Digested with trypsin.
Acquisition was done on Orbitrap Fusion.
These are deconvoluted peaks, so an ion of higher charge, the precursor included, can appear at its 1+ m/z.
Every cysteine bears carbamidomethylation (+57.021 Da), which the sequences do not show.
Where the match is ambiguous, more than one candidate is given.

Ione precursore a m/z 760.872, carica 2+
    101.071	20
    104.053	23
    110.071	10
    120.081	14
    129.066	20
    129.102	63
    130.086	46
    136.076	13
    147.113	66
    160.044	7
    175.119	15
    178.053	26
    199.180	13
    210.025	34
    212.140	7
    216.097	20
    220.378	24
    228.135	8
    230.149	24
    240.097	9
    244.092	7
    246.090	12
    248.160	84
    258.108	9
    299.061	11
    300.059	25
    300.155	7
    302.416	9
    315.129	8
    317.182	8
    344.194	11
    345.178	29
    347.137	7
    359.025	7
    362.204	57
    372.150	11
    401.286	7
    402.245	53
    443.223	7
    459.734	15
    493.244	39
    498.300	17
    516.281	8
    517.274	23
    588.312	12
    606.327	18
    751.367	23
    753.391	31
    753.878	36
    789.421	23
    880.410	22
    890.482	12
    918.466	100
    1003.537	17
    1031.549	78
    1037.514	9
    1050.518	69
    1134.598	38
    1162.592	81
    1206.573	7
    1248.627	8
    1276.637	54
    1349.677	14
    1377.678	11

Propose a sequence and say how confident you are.
GAADGVGLEYAN[Deamidated]GLGR
Conf.: secure, 98%

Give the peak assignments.
- a2, 101.07
- b2, 129.07
- Y immonium, 136.08
- y1, 175.12
- b4, 315.13
- b5, 372.15
- y4, 402.25
- y5, 517.27
- y6, 588.31
- y7, 751.37
- y8, 880.41
- y10, 1050.52

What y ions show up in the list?
y1, y4, y5, y6, y7, y8 and y10.